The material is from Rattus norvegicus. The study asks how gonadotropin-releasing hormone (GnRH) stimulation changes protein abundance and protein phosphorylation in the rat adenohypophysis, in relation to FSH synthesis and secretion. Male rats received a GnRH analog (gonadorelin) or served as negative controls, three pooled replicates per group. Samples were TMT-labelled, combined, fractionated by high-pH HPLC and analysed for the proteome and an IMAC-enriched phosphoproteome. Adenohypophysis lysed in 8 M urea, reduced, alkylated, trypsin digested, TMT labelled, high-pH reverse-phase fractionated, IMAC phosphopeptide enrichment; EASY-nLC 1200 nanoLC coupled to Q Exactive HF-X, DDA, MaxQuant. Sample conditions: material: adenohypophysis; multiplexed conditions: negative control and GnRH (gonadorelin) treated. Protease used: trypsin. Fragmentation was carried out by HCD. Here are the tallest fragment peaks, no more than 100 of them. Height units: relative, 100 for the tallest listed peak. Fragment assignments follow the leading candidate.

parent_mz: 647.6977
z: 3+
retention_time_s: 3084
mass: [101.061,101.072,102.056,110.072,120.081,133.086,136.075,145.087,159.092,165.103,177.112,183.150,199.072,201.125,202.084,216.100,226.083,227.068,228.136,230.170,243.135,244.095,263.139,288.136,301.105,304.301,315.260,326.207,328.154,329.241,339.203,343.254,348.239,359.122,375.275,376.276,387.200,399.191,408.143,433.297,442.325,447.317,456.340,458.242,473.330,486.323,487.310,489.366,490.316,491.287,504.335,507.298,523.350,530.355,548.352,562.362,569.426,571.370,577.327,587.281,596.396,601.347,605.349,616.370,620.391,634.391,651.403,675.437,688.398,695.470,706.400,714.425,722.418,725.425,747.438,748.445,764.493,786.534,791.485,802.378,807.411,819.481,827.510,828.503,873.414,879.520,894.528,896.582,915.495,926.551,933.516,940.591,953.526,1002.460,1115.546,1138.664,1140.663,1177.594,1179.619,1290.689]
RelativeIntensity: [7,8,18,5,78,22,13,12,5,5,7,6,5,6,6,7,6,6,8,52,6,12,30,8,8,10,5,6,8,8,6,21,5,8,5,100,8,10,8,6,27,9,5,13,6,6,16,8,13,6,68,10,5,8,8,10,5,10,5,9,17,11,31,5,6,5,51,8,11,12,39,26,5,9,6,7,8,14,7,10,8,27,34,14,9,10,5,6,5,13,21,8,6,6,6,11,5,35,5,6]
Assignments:
* 376.276 = y1+ +K(+229.16)
* 504.335 = y2+ +Q
* 651.403 = y3+ +F
* 326.207 = y3++
* 764.493 = y4+ +L
* 879.520 = y5+ +D
* 343.254 = b1+ +(+229.16)-L
* 490.316 = b2+ +F
* 605.349 = b3+ +N(+0.98)
* 706.400 = b4+ +T
* 819.481 = b5+ +L
* 933.516 = b6+ +N
* 1177.594 = b8+ +ED
* 1290.689 = b9+ +L
* 486.323 = y2-H2O+
* 487.310 = y2-NH3+
* 315.260 = a1+
* 791.485 = a5+
* 216.100 = int NE-CO
* 226.083 = int NE-H2O
* 228.136 = int LN
* 244.095 = int NE
* 359.122 = int NED
* 101.072 = immonium Q
* 102.056 = immonium E
* 120.081 = immonium F
* 230.170 = intact tag
First choice: (+229.16)-LFN(+0.98)TLNEDLFQK(+229.16), confident, 99%
Modified residues: a TMT 6/10/11-plex tag on the N-terminus, deamidation on N3 and a TMT 6/10/11-plex tag on K12
Formula: C84[13C]8H143N17[15N]2O26
Monoisotopic mass: 1940.0661 Da
Share of listed intensity explained: 50%
Backbone bonds with an ion: 11 of 11
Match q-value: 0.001
Protein: Heat shock 70 kDa protein 13 (Hspa13, O35162)
Species: Rattus norvegicus
Order not fixed by the main ion series: none